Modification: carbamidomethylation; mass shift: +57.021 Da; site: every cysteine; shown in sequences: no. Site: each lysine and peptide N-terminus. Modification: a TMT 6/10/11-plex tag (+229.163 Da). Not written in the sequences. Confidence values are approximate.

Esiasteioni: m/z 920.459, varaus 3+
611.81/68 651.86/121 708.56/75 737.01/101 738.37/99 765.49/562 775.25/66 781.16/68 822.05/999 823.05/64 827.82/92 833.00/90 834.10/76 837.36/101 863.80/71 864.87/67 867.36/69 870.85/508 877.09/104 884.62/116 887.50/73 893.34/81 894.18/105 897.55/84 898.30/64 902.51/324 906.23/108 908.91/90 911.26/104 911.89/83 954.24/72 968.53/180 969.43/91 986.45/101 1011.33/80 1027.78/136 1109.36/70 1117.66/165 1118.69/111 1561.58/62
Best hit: SEPEDEAEEGLGGLPSNISSISSLL (0.60); something else (0.40)
Precursor neutral mass: 2758.355 Da
Peak identities: 822.05 -> b_14²⁺; 765.49 -> b_13²⁺; 870.85 -> b_15²⁺; 1117.66 -> y_11; 1027.78 -> b_18²⁺; 651.86 -> b_10²⁺; 1118.69 -> y_11 iso1; 737.01 -> b_12²⁺; 708.56 -> b_11²⁺

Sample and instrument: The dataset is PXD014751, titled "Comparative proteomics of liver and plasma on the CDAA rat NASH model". Species sampled: Rattus norvegicus. Experimental condition: strain: Han Wistar (RjHan:WI); time: 12 weeks on diet; diet: CDAA and CSAA animals mixed in one TMT plex. Peptides were generated by digestion with trypsin. The instrument in this experiment was Orbitrap Fusion Lumos; ions were fragmented by CID. The fragment scans are low resolution (about ±0.5 m/z).